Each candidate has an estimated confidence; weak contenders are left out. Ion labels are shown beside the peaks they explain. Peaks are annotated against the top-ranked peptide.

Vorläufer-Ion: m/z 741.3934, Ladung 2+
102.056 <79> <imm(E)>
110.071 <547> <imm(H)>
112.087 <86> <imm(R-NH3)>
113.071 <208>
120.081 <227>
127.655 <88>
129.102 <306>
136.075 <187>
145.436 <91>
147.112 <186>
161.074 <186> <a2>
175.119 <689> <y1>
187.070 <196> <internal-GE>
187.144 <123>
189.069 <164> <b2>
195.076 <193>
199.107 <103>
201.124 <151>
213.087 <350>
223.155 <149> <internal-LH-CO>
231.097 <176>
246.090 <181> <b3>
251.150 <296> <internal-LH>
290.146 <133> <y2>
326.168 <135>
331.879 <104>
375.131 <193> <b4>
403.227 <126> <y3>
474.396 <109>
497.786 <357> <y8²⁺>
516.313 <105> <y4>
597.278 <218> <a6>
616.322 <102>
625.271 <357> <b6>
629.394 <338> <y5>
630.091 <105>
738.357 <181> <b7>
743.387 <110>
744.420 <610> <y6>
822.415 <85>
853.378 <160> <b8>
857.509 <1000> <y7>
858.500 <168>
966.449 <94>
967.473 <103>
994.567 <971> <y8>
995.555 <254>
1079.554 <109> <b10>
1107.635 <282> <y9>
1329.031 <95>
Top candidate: GMGELHLDIIIDR - near certain, 99%
Error: +1.0 ppm | Explained intensity: 67% | Bonds covered: 11 of 12 | Source protein: Elongation factor G (fusA, E6MHN5) | Organism: Pseudoramibacter alactolyticus | Measured neutral mass: 1480.772 Da | Termini: one end was not made by the enzyme | Residues whose order the peaks leave open: G1-M2

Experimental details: Organisms in this study: Anaerostipes caccae and Pseudoramibacter alactolyticus. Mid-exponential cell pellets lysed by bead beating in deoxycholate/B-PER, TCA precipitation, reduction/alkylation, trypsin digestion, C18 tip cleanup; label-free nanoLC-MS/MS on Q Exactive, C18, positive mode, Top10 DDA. Conditions of this sample: material: cells; time: mid-exponential phase. Protease used: trypsin. Fragmentation was carried out by HCD, with Q Exactive as the instrument.